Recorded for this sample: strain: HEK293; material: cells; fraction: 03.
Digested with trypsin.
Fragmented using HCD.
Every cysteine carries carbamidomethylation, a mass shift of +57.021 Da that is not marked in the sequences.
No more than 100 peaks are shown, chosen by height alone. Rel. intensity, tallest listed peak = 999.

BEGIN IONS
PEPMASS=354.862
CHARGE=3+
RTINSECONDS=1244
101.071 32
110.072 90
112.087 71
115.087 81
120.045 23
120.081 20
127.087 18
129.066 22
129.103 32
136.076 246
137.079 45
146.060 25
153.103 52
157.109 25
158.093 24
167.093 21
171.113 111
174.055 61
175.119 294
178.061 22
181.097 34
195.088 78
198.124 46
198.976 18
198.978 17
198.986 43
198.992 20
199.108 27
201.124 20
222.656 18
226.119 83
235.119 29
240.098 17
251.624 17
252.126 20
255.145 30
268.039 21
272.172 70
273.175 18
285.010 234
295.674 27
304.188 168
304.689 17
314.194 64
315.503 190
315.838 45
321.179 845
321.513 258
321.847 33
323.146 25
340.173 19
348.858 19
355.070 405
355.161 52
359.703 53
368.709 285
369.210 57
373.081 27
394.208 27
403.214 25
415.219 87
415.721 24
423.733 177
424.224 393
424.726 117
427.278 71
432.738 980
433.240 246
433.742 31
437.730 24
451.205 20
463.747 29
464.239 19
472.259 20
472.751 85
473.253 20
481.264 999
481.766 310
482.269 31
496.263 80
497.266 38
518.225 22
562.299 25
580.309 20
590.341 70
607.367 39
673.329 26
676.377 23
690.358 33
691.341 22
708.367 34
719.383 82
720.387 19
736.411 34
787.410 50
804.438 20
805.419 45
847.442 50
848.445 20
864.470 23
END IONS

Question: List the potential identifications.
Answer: TPQEYLRR
Confidence: almost certain
Lower-ranked matches: none found

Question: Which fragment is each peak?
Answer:
481.264	y7(2+)
432.738	y6(2+)
321.179	y7(3+)
424.224	y6-NH3(2+)
481.766	y7(2+) isotope
175.119	y1
368.709	y5(2+)
321.513	y7(3+) isotope
136.076	imm. Y
433.240	y6(2+) isotope
423.733	y6-H2O(2+)
304.188	y4(2+)
424.726	y6-NH3(2+) isotope
171.113	a2
472.751	y7-NH3(2+)
226.119	PQ internal
719.383	y5-NH3
427.278	y3-NH3
112.087	imm. R-NH3
590.341	y4-NH3
314.194	y2-NH3
369.210	y5(2+) isotope
359.703	y5-H2O(2+)
355.161	PQE internal
787.410	PQEYLR internal
847.442	y6-NH3
198.124	PQ-CO internal
137.079	imm. Y isotope
607.367	y4
181.097	b2-H2O
736.411	y5
321.847	y7(3+) 2nd isotope
101.071	imm. Q
433.742	y6(2+) 2nd isotope
482.269	y7(2+) 2nd isotope
199.108	b2
295.674	y4-NH3(2+)
157.109	y1-H2O
562.299	EYLR internal
158.093	y1-NH3
864.470	y6
518.225	PQEY internal
848.445	y6-NH3 isotope
473.253	y7-NH3(2+) isotope
472.259	y7-H2O(2+)
348.858	precursor-H2O(3+)
720.387	y5-NH3 isotope
222.656	y3(2+)
304.689	y4(2+) isotope